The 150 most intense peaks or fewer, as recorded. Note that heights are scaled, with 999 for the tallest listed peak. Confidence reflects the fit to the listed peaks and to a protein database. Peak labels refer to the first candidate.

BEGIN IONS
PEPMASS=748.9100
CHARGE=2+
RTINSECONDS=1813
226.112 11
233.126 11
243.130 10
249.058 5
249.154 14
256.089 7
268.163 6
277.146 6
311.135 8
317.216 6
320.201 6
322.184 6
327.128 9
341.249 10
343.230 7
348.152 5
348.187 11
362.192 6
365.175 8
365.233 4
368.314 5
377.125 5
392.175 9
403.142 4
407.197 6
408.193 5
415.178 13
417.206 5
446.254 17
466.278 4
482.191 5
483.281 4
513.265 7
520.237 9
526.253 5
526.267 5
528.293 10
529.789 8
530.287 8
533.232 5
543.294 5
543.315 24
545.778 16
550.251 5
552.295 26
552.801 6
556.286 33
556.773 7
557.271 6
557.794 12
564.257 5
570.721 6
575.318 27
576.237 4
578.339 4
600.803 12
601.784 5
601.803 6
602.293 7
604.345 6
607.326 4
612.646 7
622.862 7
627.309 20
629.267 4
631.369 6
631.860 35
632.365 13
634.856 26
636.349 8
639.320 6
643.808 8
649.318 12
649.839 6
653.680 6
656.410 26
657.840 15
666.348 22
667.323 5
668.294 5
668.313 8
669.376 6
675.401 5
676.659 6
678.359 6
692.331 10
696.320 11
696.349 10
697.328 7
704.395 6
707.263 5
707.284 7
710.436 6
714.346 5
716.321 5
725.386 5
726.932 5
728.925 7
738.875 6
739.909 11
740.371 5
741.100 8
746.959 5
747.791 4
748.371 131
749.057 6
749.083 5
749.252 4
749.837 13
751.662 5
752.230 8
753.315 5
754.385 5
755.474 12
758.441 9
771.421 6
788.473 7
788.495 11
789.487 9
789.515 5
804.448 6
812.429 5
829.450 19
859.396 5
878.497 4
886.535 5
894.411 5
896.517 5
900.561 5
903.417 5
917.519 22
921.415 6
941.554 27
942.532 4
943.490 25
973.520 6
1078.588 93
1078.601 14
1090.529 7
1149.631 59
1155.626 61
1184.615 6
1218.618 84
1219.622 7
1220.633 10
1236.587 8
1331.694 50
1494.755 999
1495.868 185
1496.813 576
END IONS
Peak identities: 1496.813 -> parent; 1149.631 -> y11; 631.860 -> y12++; 556.286 -> b5; 941.554 -> y9; 575.318 -> y11++; 656.410 -> y6; 543.315 -> y5; 1078.601 -> y10; 632.365 -> y12++ 13C; 755.474 -> y7; 348.187 -> b3; 739.909 -> parent-H2O++; 528.293 -> a5; 622.862 -> y12-H2O++; 320.201 -> a3; 704.395 -> y13-H2O++
Ranking:
* AYIAHGEVLPVATR [90%]
Molecular formula: C68H109N19O19; Intensity explained: 26%; Backbone bonds with an ion: 7 of 13

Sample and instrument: Protein cleavage by trypsin.